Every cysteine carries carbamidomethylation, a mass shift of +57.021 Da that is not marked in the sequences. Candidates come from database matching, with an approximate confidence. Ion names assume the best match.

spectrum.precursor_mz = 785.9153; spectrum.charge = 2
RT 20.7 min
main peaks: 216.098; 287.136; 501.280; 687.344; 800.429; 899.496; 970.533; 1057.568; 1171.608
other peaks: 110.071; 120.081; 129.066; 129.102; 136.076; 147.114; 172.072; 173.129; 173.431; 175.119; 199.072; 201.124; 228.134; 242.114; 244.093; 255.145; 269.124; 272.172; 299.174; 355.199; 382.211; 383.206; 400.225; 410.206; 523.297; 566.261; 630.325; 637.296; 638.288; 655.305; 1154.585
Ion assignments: 175.119: y1+; 272.172: y2+; 501.280: y4+; 630.325: y5+; 687.344: y6+; 800.429: y7+; 899.496: y8+; 970.533: y9+; 1057.568: y10+; 216.098: b2+; 287.136: b3+; 400.225: b4+; 1171.608: b12+; 255.145: y2-NH3+; 383.206: y3-NH3+; 199.072: b2-NH3+; 269.124: b3-H2O+; 382.211: b4-H2O+; 655.305: b7-NH3+; 228.134: internal LN; 299.174: internal NAL
Peptide: TNALNSAVLGETQPR (near certain)
Mods: none
Calculated mass: 1569.8111 Da
Mass error: +3.2 ppm
Intensity explained: 81%
Measured neutral mass: 1569.816 Da
Residues whose order the peaks leave open: T1-N2

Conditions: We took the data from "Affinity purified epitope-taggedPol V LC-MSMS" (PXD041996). Species sampled: Arabidopsis thaliana. Experimental condition: strain: T87 cell line; material: cultured cells; genotype: stably expressing 3xFLAG-10xHis-NRPE1 and GFP; extract: anti-FLAG affinity purified Pol V complex; medium: JPL3 medium. The enzyme used for digestion was trypsin. Fragmentation was carried out by HCD, with Q Exactive as the instrument.